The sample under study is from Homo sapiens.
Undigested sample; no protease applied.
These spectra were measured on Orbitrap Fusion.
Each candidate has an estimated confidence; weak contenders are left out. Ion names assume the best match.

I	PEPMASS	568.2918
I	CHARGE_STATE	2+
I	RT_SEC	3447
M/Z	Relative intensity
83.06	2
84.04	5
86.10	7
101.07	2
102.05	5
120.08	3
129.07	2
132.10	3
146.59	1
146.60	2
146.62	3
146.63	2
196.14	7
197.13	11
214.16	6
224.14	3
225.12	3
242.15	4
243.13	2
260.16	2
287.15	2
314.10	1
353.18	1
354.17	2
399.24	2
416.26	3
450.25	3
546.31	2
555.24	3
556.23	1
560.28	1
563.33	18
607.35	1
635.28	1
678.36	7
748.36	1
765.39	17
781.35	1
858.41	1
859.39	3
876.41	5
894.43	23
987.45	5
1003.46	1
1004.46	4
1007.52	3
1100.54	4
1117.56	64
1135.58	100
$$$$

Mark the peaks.
imm(E-18)	84.04
imm(L/I)	86.10
a1	101.07
imm(E)	102.05
imm(F)	120.08
y1	132.10
a2	214.16
b2-18	224.14
b2-17	225.12
b2	242.15
y2-17	243.13
y2	260.16
b3-18	353.18
b3-17	354.17
y3-17	399.24
y3	416.26
y4-17	546.31
b5-18	555.24
b5-17	556.23
y4	563.33
y5	678.36
y6-17	748.36
y6	765.39
b7-18	858.41
b7-17	859.39
y7	894.43
b8-17	987.45
y8	1007.52
precursor	1135.58

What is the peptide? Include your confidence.
QLESDFRQL
Match confidence: 99%
Other candidates: none close

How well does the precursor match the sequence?
Taking 568.2907 as the calculated m/z, the error equals +1.9 ppm.

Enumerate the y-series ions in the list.
y1, y2, y3, y4, y5, y6, y7 and y8.